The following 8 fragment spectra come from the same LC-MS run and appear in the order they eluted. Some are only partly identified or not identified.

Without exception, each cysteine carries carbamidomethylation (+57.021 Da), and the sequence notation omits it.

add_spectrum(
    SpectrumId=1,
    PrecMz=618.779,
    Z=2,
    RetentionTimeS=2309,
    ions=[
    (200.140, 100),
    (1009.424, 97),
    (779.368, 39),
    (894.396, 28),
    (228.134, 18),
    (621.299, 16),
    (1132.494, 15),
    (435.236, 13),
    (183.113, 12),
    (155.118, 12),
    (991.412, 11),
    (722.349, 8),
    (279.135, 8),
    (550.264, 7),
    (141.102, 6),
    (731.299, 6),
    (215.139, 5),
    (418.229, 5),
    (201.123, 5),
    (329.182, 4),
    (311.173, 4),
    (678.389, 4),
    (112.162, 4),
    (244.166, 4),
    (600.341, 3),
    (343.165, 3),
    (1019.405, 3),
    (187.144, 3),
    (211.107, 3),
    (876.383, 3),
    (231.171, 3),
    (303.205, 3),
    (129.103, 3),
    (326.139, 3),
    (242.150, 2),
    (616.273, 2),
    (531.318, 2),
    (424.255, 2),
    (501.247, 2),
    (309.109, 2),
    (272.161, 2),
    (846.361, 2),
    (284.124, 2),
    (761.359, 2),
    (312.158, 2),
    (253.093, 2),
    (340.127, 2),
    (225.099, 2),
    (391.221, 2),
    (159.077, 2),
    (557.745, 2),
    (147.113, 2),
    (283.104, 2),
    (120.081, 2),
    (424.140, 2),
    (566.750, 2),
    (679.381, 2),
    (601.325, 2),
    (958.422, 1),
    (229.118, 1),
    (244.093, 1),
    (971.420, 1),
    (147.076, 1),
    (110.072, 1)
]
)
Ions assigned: 279.135 [y2 +PY], 435.236 [y3 +R], 550.264 [y4 +D], 621.299 [y5 +A], 722.349 [y6 +T], 779.368 [y7 +G], 894.396 [y8 +D], 1009.424 [y9 +D], 228.134 [b2 +NI], 343.165 [b3 +D], 958.422 [b9], 761.359 [y7-18], 876.383 [y8-18], 991.412 [y9-18], 211.107 [b2-17], 326.139 [b3-17], 200.140 [a2], 159.077 [int(GT)], 201.123 [int(ID-28)], 229.118 [int(ID)]
Peptide call: NIDDGTADRPY (prob. 99%)
Molecular formula: C51H77N15O21 | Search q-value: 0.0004 | Measured neutral mass: 1235.543 Da | Residues whose order the peaks leave open: N1-I2, P10-Y11

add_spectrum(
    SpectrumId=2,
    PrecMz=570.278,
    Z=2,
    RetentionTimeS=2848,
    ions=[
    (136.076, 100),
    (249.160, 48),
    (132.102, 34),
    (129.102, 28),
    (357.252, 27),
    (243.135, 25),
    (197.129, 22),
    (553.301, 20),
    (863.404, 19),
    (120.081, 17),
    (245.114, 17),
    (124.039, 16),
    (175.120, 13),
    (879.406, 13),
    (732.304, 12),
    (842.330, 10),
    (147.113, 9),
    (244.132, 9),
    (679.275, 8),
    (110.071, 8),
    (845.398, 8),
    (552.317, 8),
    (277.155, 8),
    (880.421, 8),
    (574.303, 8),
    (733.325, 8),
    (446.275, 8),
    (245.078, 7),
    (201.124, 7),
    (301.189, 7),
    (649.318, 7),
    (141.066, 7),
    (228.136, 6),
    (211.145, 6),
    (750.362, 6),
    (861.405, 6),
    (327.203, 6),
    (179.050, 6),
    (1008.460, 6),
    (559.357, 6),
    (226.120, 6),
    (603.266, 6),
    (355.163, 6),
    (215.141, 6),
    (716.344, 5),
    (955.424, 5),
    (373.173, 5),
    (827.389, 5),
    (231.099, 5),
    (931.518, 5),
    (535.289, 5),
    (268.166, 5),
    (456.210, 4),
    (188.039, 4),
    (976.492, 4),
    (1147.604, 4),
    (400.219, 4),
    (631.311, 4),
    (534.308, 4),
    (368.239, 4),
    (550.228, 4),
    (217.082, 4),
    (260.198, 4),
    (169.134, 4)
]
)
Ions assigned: 132.102 [y1 +I], 863.404 [y7], 976.492 [y8 +L], 277.155 [b2 +YL], 649.318 [b5 +DKE], 750.362 [b6 +T], 879.406 [b7 +E], 1008.460 [b8 +E], 243.135 [y2-18], 845.398 [y7-18], 631.311 [b5-18], 861.405 [b7-18], 249.160 [a2], 231.099 [int(ET)], 244.132 [int(DK)], 355.163 [int(DKE-18)], 373.173 [int(DKE)], 136.076 [immonium Y]
Peptide call: YLDKETEEI (prob. 99%)
Molecular formula: C50H78N10O20 | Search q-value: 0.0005 | Measured neutral mass: 1138.541 Da | Residues whose order the peaks leave open: D3-E5

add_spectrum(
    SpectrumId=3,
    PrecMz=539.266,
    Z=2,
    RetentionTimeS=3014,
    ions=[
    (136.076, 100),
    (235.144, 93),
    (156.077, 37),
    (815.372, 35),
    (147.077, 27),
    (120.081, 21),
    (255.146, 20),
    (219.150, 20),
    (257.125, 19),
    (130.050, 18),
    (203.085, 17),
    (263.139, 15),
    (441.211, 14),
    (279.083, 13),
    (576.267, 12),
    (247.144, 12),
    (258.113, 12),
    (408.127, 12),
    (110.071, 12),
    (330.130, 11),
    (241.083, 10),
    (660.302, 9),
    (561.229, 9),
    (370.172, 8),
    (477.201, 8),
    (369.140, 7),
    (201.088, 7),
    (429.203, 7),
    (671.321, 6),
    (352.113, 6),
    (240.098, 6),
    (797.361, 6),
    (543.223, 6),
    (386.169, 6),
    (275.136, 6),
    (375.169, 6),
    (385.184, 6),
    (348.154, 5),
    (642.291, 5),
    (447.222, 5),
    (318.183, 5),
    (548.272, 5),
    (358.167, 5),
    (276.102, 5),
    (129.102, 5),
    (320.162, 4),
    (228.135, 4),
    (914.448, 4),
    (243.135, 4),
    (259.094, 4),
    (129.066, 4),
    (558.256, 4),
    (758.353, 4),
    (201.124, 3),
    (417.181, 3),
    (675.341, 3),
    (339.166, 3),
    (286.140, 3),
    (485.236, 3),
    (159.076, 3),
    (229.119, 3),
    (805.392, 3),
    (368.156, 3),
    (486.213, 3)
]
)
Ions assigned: 147.077 [y1 +Q], 275.136 [y2 +Q], 247.144 [b2 +VF], 318.183 [b3 +A], 447.222 [b4 +E], 576.267 [b5 +E], 675.341 [b6 +V], 129.066 [y1-18], 130.050 [y1-17], 257.125 [y2-18], 258.113 [y2-17], 385.184 [y3-18], 386.169 [y3-17], 485.236 [y4-17], 558.256 [b5-18], 219.150 [a2], 548.272 [a5], 330.130 [int(AEE)], 348.154 [int(FAE)], 477.201 [int(FAEE)], 120.081 [immonium F]
Peptide call: VFAEEVQQQ (prob. 99%)
Molecular formula: C47H72N12O17 | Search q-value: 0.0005 | Measured neutral mass: 1076.517 Da | Residues whose order the peaks leave open: V1-F2

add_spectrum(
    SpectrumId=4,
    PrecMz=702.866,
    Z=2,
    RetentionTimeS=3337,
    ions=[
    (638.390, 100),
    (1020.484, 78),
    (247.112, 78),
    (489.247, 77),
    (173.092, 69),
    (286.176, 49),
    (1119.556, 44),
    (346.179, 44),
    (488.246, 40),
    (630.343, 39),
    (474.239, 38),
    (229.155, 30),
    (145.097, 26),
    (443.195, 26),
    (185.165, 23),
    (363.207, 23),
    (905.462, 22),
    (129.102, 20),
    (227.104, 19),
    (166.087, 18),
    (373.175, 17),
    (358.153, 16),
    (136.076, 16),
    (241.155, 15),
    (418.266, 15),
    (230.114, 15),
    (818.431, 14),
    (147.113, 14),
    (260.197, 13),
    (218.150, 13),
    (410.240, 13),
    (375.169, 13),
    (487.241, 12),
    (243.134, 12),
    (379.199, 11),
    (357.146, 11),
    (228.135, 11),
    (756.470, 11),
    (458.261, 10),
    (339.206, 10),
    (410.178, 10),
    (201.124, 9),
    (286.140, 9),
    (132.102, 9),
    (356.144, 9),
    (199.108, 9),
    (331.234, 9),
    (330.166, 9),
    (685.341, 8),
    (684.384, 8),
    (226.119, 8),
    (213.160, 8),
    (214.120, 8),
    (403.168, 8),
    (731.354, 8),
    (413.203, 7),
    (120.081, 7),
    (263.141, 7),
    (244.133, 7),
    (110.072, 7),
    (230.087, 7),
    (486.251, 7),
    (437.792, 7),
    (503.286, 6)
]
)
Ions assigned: 147.113 [y1 +K], 218.150 [y2 +A], 331.234 [y3 +L], 418.266 [y4 +S], 630.343 [y6 +PD], 818.431 [y8 +ST], 905.462 [y9 +S], 1020.484 [y10 +D], 1119.556 [y11 +V], 173.092 [b2 +TA], 286.176 [b3 +L], 129.102 [y1-18], 201.124 [y2-17], 145.097 [a2], 286.140 [int(STP)], 373.175 [int(SSTP)], 413.203 [int(PDSL)]
Peptide call: TALVDSSTPDSLAK (prob. 99%)
Molecular formula: C59H101N15O24 | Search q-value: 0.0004 | Measured neutral mass: 1403.717 Da | Residues whose order the peaks leave open: T1-A2, S7-T8, P9-D10

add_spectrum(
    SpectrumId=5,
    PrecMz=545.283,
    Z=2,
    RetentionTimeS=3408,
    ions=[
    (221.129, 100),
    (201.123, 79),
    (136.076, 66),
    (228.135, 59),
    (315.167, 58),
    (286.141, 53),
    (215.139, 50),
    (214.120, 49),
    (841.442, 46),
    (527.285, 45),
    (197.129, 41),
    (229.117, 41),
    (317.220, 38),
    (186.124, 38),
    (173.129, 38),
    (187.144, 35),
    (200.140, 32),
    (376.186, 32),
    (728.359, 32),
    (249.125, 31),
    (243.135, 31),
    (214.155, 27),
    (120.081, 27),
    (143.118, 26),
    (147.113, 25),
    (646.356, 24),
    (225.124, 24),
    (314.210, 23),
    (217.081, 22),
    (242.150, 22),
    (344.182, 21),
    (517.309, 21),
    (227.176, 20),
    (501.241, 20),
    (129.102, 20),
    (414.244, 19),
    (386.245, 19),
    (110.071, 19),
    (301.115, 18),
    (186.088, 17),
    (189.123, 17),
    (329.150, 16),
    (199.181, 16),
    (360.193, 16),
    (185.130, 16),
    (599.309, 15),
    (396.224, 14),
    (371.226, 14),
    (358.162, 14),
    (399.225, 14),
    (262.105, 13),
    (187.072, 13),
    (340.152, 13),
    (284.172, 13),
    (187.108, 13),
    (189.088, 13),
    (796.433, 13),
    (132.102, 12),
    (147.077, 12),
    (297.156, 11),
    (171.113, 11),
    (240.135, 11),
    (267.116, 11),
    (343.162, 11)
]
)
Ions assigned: 147.113 [y1 +K], 284.172 [y2 +H], 728.359 [y6], 841.442 [y7 +L], 249.125 [b2 +TF], 129.102 [y1-18], 221.129 [a2], 110.071 [immonium H], 120.081 [immonium F]
Peptide call: TFLEDLSHK (prob. 75%)
Measured neutral mass: 1088.551 Da

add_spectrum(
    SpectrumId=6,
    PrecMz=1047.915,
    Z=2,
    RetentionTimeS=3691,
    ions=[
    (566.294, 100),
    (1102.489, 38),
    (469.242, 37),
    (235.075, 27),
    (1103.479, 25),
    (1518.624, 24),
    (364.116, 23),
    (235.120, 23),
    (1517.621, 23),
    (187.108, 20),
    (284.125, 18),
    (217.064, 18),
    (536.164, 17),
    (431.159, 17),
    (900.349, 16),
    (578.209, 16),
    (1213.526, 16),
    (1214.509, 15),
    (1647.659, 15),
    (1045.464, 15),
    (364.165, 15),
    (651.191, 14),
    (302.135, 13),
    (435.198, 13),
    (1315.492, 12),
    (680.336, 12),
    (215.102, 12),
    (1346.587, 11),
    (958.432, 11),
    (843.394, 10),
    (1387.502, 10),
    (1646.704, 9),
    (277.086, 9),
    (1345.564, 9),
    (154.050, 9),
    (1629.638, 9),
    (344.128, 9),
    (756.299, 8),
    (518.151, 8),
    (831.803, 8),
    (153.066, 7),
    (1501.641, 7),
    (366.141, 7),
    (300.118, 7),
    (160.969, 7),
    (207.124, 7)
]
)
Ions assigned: 469.242 [y4], 566.294 [y5 +P], 680.336 [y6 +N], 843.394 [y7 +Y], 958.432 [y8 +D], 1045.464 [y9 +S], 1102.489 [y10 +G], 1345.564 [y12 +DQ], 1517.621 [y14 +GD], 215.102 [b2 +DV], 302.135 [b3 +S], 578.209 [b5 +M[Oxidation]E], 1213.526 [y11-17], 1629.638 [y15-17], 284.125 [b3-18], 431.159 [b4-18], 187.108 [a2], 207.124 [int(PH-28)], 217.064 [int(SM[Oxidation]-18)], 235.075 [int(SM[Oxidation])], 235.120 [int(PH)], 277.086 [int(M[Oxidation]E)], 364.116 [int(SM[Oxidation]E)], 364.165 [int(PHE)], 435.198 [int(PHEA)], 1518.624 [y14 M+1]
Peptide call: DVSM[Oxidation]EGDDQGSDYNPHEAL (prob. 99%)
Molecular formula: C84H123N23O38S | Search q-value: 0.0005 | Measured neutral mass: 2093.815 Da | Residues whose order the peaks leave open: D1-V2, M4-E5, G6-D7, D8-Q9, H16-L19

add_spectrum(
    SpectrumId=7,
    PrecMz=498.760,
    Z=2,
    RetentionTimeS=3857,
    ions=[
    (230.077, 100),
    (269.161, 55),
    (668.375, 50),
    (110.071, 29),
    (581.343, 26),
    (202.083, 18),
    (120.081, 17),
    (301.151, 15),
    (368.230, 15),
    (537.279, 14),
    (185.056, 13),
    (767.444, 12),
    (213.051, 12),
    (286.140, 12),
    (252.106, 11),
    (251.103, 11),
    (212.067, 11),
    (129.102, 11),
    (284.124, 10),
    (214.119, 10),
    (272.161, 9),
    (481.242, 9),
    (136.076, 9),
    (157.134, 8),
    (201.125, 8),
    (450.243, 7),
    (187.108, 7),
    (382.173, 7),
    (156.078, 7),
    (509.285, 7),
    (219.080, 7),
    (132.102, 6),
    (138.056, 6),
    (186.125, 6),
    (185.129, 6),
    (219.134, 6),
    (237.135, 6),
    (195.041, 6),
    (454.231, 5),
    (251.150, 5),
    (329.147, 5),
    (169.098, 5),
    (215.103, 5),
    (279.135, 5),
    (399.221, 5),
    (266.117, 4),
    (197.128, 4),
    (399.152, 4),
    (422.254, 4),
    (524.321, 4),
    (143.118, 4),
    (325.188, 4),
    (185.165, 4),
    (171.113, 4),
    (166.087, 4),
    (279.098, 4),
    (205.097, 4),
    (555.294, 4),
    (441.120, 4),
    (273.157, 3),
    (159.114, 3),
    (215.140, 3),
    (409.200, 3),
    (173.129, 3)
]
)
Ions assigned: 132.102 [y1 +L], 269.161 [y2 +H], 368.230 [y3 +V], 524.321 [y5 +GV], 581.343 [y6 +G], 668.375 [y7 +S], 767.444 [y8 +V], 230.077 [b2 +DN], 329.147 [b3 +V], 251.150 [y2-18], 212.067 [b2-18], 213.051 [b2-17], 399.152 [b4-17], 202.083 [a2], 301.151 [a3], 159.114 [int(VS-28)], 169.098 [int(VS-18)], 186.125 [int(NV-28)], 187.108 [int(VS)], 214.119 [int(NV)], 237.135 [int(VH)], 110.071 [immonium H]
Peptide call: DNVSGGVVHL (prob. 99%)
Molecular formula: C42H69N13O15 | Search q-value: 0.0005 | Measured neutral mass: 995.505 Da | Residues whose order the peaks leave open: D1-N2, G6-V7

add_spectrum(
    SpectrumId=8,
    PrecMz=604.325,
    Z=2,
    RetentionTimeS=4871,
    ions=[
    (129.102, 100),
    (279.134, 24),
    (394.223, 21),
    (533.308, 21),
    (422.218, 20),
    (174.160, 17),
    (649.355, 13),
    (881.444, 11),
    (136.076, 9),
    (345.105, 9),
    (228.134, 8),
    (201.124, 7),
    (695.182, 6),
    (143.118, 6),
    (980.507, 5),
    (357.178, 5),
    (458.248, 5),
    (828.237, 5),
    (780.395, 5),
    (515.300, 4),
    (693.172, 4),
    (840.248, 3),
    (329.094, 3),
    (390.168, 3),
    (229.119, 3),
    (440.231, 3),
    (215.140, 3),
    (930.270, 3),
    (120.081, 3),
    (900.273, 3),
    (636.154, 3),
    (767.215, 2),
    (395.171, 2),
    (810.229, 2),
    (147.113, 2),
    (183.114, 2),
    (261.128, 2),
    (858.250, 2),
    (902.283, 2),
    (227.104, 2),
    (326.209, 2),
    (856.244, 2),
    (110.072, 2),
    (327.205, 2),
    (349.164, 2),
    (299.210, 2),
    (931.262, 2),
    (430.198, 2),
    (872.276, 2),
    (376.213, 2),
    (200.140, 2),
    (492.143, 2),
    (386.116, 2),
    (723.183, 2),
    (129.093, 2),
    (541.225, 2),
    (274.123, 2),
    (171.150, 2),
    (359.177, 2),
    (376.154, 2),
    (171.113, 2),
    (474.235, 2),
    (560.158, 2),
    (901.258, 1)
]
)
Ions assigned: 147.113 [y1 +K], 649.355 [y5], 780.395 [y6 +M], 881.444 [y7 +T], 980.507 [y8 +V], 228.134 [b3 +AGV], 327.205 [b4 +V], 129.102 [y1-18], 200.140 [a3], 299.210 [a4], 136.076 [immonium Y]
Peptide call: AGVVTMPEYLK (prob. 85%)
Molecular formula: C55H90N12O16S | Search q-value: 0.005 | Measured neutral mass: 1206.635 Da | Residues whose order the peaks leave open: A1-V3, P7-L10

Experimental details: The sample comes from Danio rerio. Experimental condition: material: gut; genotype: wild type. Proteolysis: trypsin. Measured on Orbitrap Exploris 480 (HCD).